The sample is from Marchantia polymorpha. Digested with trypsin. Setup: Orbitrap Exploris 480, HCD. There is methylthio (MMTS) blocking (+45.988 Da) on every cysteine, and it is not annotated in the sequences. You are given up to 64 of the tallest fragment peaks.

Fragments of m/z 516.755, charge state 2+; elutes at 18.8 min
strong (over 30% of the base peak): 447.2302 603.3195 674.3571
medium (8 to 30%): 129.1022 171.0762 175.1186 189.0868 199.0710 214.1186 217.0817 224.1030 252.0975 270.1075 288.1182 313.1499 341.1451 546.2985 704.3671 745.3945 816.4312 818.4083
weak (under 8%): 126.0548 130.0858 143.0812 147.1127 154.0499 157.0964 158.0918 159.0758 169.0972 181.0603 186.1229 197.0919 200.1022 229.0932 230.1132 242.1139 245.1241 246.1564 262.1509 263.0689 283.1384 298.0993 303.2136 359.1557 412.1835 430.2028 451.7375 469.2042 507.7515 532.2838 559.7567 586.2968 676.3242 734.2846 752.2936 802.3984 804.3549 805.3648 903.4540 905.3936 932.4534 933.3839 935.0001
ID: ESAAAGVGQSR - very strong
Modifications: none
Elemental formula: C40H69N15O17
Intensity explained: 71%
Bond coverage: 8 of 10
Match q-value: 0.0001
From protein: Selenoprotein O (AXG93_4776s1120, A0A176VSA8)
Species: Marchantia polymorpha
Neutral mass: 1031.495 Da
Order not fixed by the main ion series: E1-S2, G8-Q9
What each peak is: 175.1186 y1, 262.1509 y2, 447.2302 y4, 546.2985 y5, 603.3195 y6, 674.3571 y7, 745.3945 y8, 816.4312 y9, 217.0817 b2, 288.1182 b3, 359.1557 b4, 158.0918 y1-NH3, 245.1241 y2-NH3, 430.2028 y4-NH3, 586.2968 y6-NH3, 199.0710 b2-H2O, 270.1075 b3-H2O, 341.1451 b4-H2O, 412.1835 b5-H2O, 469.2042 b6-H2O, 189.0868 a2, 507.7515 p-H2O²⁺, 129.1022 int. GV-CO, 143.0812 int. AA, 157.0964 int. GV, 159.0758 int. SA, 200.1022 int. AAG, 214.1186 int. AAA, 230.1132 int. SAA